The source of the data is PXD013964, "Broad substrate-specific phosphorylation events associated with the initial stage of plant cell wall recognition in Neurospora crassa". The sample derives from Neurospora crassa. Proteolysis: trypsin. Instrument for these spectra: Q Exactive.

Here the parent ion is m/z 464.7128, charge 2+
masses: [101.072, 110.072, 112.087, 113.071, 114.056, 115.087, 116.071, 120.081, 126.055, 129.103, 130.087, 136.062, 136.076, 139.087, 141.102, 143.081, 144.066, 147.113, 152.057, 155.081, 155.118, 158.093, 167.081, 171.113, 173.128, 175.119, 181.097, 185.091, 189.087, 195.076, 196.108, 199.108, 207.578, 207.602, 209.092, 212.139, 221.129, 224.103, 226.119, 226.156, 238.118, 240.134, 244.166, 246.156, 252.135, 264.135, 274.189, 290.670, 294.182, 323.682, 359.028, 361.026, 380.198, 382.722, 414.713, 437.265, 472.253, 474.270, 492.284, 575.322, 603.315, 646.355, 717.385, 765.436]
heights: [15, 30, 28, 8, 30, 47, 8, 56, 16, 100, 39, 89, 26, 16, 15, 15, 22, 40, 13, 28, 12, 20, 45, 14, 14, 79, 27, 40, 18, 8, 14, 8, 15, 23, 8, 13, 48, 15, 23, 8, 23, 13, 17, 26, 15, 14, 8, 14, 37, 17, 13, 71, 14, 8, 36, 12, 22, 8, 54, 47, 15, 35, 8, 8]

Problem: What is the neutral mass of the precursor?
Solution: Take the m/z, subtract 1.00728, multiply what remains by 2, and you get 927.411 Da.

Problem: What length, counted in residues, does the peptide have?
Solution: Length: 8 residues.

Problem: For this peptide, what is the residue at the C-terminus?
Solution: The residue is lysine (K).

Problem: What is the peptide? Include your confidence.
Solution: (+42.01)-AAAT(+79.97)PTFK
Assignment confidence: near certain, 99%

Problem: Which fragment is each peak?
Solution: b1 at 114.056; immonium F at 120.081; y1-18 at 129.103; y1-17 at 130.087; y1 at 147.113; b2-18 at 167.081; b2 at 185.091; b3-18 at 238.118; y2 at 294.182; y6-98^2 at 323.682; y4-18 at 474.270; y4 at 492.284; y5-98 at 575.322; y6-98 at 646.355; y7-98 at 717.385

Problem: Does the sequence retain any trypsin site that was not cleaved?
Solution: None present.